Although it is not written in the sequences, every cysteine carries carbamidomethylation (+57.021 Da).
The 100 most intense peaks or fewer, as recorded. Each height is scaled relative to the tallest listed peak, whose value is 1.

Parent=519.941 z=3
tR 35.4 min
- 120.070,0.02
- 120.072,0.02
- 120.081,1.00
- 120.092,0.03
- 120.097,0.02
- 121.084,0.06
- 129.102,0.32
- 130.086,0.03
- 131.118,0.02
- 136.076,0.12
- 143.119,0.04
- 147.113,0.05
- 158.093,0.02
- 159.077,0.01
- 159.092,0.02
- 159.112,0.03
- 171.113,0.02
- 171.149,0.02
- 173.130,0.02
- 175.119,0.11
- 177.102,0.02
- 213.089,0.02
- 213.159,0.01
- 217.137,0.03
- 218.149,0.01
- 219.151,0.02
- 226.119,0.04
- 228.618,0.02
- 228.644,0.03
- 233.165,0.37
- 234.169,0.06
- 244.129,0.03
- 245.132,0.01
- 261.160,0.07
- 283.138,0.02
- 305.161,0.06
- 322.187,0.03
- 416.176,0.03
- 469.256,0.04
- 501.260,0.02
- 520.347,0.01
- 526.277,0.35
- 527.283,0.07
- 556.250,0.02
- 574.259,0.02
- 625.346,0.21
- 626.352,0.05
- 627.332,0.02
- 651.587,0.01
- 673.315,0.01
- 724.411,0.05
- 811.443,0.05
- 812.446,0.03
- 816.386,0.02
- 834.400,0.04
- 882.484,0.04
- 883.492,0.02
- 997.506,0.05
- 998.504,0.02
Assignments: 175.12 is y1, 322.19 is y2, 469.26 is y3, 526.28 is y4, 625.35 is y5, 724.41 is y6, 811.44 is y7, 882.48 is y8, 997.51 is y9, 261.16 is b2, 834.40 is b8, 158.09 is y1-NH3, 305.16 is y2-NH3, 816.39 is b8-H2O, 233.17 is a2, 143.12 is int(IG-CO), 159.08 is int(AS), 171.11 is int(IG), 244.13 is int(DK), 416.18 is int(GDKD), 120.08 is imm(F), 121.08 is imm(F) M+1, 234.17 is a2 M+1, 527.28 is y4 M+1, 626.35 is y5 M+1, 812.45 is y7 M+1, 883.49 is y8 M+1, 998.50 is y9 M+1
Peptide: FIGDKDASVVGFFR
Chance of being right: 99%
PTMs: none
Elemental formula: C73H108N18O20
Explained intensity: 73%
Protein: Protein disulfide-isomerase A3 (PDIA3, Q8JG64)
Position in protein: 146-159
Neutral mass: 1556.801 Da
Order not shown by the fragments: F1-I2, G3-K5

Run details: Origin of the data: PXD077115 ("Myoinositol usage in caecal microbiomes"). The sample comes from Gallus gallus. The study asks how gut bacteria of laying hens use myo-inositol, using anaerobic enrichment cultures from ileal and caecal digesta of three hens grown in minimal medium without myo-inositol, with unlabelled myo-inositol or with 13C-labelled myo-inositol. Cultures were sampled over a 36 h time course for metaproteomics with protein stable-isotope probing and 13C-NMR metabolomics. Conditions of this sample: material: enrichment culture cell pellet from caecal digesta; treatment: 13C-labelled myo-inositol, 1 mM; dose: 1 mM; time: 8 hour incubation; medium: anaerobic minimal medium, 39 °C. Proteins were proteolysed with trypsin. Spectra were recorded on Q Exactive HF using HCD fragmentation.